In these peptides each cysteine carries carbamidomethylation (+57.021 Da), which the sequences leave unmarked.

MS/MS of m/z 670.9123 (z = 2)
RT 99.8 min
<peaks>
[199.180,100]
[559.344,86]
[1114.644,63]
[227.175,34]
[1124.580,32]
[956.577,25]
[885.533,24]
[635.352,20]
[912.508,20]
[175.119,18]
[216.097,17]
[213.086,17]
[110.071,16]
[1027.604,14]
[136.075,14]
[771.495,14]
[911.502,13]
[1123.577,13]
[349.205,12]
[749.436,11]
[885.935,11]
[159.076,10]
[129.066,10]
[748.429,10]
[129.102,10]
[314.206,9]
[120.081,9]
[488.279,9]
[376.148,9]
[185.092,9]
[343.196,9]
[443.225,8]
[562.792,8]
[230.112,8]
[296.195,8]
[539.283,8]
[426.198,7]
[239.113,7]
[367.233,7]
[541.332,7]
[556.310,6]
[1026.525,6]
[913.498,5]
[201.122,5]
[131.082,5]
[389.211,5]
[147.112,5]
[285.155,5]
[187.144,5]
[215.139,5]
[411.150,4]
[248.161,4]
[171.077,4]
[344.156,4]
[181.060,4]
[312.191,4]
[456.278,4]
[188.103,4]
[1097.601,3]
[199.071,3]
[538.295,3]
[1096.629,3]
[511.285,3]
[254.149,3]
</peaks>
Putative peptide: LISAANVLPLTTK (prob. 99%)
Modified residues: none
Elemental formula: C61H109N15O18
Calculated monoisotopic mass: 1339.8075 Da
Mass error: +1.9 ppm
Share of listed intensity explained: 59%
Protein match: Diadenylate cyclase (dacB, A0ABM5LXJ3)
Species: Bacillus atrophaeus
Order not fixed by the main ion series: V7-L8, P9-L10
Peak assignments: 147.112 is y1 | 248.161 is y2 | 349.205 is y3 | 559.344 is y5 | 771.495 is y7 | 885.533 is y8 | 956.577 is y9 | 1027.604 is y10 | 1114.644 is y11 | 227.175 is b2 | 314.206 is b3 | 456.278 is b5 | 129.102 is y1-H2O | 541.332 is y5-H2O | 1096.629 is y11-H2O | 1097.601 is y11-NH3 | 296.195 is b3-H2O | 367.233 is b4-H2O | 199.180 is a2 | 131.082 is internal SA-CO | 159.076 is internal SA | 187.144 is internal LT-CO | 201.122 is internal IS | 215.139 is internal LT | 230.112 is internal SAA | 285.155 is internal ANV | 312.191 is internal PLT | 343.196 is internal ISAA | 344.156 is internal SAAN
Looks chimeric with: TNPDYLFVVDR, charge 2, m/z 669.84; its peaks: 175.119 is y1 | 216.097 is b2 | 389.211 is y3 | 488.279 is y4 | 635.352 is y5 | 748.429 is y6 | 1026.525 is y8 | 1123.577 is y9

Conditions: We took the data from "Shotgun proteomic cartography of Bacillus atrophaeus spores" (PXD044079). organism=Bacillus atrophaeus ATCC 9372. Sample conditions: strain: ATCC 9372; material: spores; extract: SDS-PAGE single band, trypsin digest. The peptides come from proteins digested with trypsin. The instrument was Q Exactive HF.